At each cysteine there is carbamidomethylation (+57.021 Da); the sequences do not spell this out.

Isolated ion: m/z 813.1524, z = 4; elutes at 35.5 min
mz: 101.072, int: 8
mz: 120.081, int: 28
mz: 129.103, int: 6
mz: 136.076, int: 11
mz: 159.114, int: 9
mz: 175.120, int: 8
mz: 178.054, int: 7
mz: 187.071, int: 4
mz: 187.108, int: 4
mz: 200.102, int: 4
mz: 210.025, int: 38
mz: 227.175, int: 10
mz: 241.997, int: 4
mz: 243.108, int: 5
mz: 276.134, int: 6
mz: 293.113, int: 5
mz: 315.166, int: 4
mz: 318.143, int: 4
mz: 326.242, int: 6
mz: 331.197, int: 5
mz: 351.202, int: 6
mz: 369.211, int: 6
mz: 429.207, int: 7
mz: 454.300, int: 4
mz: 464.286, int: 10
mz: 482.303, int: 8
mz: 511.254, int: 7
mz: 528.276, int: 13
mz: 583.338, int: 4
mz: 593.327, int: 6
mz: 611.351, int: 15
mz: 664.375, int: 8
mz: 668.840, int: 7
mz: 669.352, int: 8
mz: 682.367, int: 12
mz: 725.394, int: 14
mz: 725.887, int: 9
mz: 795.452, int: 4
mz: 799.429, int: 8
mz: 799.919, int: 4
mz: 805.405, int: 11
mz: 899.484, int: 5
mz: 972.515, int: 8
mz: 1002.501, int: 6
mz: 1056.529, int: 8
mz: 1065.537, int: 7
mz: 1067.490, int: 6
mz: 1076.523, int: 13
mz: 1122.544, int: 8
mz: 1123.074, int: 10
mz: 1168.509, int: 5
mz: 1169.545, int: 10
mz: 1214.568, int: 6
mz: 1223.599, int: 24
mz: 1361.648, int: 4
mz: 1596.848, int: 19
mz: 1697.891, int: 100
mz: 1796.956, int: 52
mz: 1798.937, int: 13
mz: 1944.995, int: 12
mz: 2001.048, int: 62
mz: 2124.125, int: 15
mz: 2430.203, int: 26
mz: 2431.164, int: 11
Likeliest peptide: SVQNVYEGEDQGFVTFLLFGPHTHESRR
Confidence in the match: 99%
Also possible: -
Modified residues: none
Theoretical neutral mass: 3248.5639 Da
Mass error: +5.1 ppm
Matched intensity: 60%
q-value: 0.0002
Species: Acanthamoeba castellanii
Neutral mass: 3248.580 Da
Order taken from the database: S1-V2, Y6-E7, G8-Q11, G20-R27
Annotated peaks:
101.072	immonium Q
120.081	immonium F
136.076	immonium Y
159.114	a2
175.120	y1
187.071	internal-EG
187.108	b2
227.175	internal-LL
243.108	internal-QN
293.113	internal-YE
315.166	b3
429.207	b4
511.254	b5-NH3
528.276	b5
668.840	y11²⁺
725.394	y12²⁺
972.515	y16²⁺
1002.501	y8-NH3
1056.529	y18-NH3²⁺
1076.523	y9
1223.599	y10
1361.648	y23²⁺
1596.848	y13
1697.891	y14
1796.956	y15
2001.048	y17
2430.203	y21

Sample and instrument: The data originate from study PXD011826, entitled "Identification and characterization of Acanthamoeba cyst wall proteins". The material is from Acanthamoeba castellanii str. Neff. Proteomic identification of cyst wall proteins of Acanthamoeba castellanii from purified mature cyst walls. Biological replicates were digested in solution or in gel with trypsin or chymotrypsin and analysed by LC-MS/MS to identify lectin families. The sample: strain: Neff; material: purified mature cyst walls. For digestion, trypsin was used.